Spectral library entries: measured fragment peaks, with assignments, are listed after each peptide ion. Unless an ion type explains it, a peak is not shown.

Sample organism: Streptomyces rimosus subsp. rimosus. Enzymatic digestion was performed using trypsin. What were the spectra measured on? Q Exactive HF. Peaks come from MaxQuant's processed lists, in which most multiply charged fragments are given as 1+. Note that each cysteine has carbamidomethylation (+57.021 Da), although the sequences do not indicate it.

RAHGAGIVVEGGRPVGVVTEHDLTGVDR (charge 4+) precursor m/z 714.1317
2853.515, 100 [precursor]
2194.148, 22 [b22]
971.539, 19 [b20(2+)]
912.456, 16 [y8]
775.395, 14 [y7]
1612.905, 10 [b17]
1711.970, 10 [b18]
660.368, 9 [y6]
547.285, 7 [y5]
2092.081, 7 [y20]
762.438, 7 [b8]
663.370, 6 [b7]
1863.973, 5 [y18]
1142.547, 5 [y10]
1813.023, 5 [b19]
1513.837, 5 [b16]
1683.977, 4 [a18]
1795.011, 4 [b19-18]
635.375, 4 [a7]
1993.012, 4 [y19]
2307.234, 4 [b23]
990.549, 4 [b10]
2079.125, 3 [b21]
1584.908, 3 [a17]
1041.497, 3 [y9]
446.236, 3 [y4]
550.285, 3 [b6]
1260.694, 2 [b13]
2191.155, 2 [y21]
Assignment confidence: 99%

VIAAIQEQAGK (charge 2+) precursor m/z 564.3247
86.097, 100 [immonium L/I]
185.165, 79 [a2]
915.490, 47 [y9]
213.160, 34 [b2]
129.103, 24 [y1-18]
660.333, 15 [y6]
147.113, 14 [y1]
84.082, 14 [immonium K-17]
284.198, 14 [b3]
844.451, 14 [y8]
773.418, 10 [y7]
643.307, 9 [y6-17]
101.072, 9 [immonium Q]
130.086, 9 [y1-17]
532.276, 8 [y5]
275.171, 8 [y3]
403.230, 8 [y4]
204.134, 7 [y2]
84.045, 7 [immonium E-18]
258.109, 6 [int(QE)]
Assignment confidence: 99%